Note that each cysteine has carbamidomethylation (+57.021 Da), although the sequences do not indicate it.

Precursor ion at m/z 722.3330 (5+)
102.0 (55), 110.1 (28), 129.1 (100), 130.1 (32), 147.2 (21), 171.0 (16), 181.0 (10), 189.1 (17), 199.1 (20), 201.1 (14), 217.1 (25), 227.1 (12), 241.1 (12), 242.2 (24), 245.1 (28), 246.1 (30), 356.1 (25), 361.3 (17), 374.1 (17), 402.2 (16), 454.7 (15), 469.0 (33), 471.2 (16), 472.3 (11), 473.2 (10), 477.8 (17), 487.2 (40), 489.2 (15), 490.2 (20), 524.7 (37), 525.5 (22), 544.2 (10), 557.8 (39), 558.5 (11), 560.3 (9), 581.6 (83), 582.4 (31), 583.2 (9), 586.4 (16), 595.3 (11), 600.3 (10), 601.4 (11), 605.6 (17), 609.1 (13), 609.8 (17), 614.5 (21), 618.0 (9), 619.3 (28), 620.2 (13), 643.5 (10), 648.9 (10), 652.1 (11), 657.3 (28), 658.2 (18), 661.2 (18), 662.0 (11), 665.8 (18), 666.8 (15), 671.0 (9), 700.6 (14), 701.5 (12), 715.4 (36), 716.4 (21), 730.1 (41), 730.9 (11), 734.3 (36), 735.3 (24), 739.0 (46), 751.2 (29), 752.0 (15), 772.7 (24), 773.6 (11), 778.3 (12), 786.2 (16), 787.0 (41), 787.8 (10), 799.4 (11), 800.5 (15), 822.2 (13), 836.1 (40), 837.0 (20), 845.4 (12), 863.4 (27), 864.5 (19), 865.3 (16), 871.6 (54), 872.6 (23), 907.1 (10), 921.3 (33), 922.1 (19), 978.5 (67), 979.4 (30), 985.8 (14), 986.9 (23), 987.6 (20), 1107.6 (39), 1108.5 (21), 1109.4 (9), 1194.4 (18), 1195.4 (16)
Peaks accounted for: 147.2 [y1 +K], 246.1 [y2 +V], 361.3 [y3 +D], 490.2 [y4 +E], 619.3 [y5 +E], 734.3 [y6 +D], 863.4 [y7 +E], 978.5 [y8 +D], 1194.4 [y10 +SE], 242.2 [b2 +LK], 402.2 [b3 +C], 799.4 [b8], 469.0 [b9^2+ +H], 730.1 [b14^2+], 836.1 [b16^2+ +LV], 557.8 [b16^3+], 871.6 [b17^2+ +A], 581.6 [b17^3+], 921.3 [b18^2+ +V], 985.8 [b19^2+ +E], 739.0 [b21^3+ +ED], 129.1 [y1-18], 601.4 [y5-18], 845.4 [y7-18], 700.6 [b7 or b20^3+], 1107.6 [b21^2+ or y9], 110.1 [H immonium], 620.2 [y5 isotope], 864.5 [y7 isotope], 979.4 [y8 isotope], 1195.4 [y10 isotope]
Call: LKCGSGPVHISGQHLVAVEEDAESEDEDEEDVK, probability 0.99
Elemental formula: C149H235N41O61S | Theoretical neutral mass: 3606.6268 Da | Precursor error: +0.5 ppm | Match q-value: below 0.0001 | Species: Mus musculus | Neutral mass: 3606.629 Da

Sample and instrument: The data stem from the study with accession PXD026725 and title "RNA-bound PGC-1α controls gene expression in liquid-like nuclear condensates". Taxon: Mus musculus. The proteins had been digested by trypsin. Fragments were measured at unit resolution, so match them within 0.5 m/z.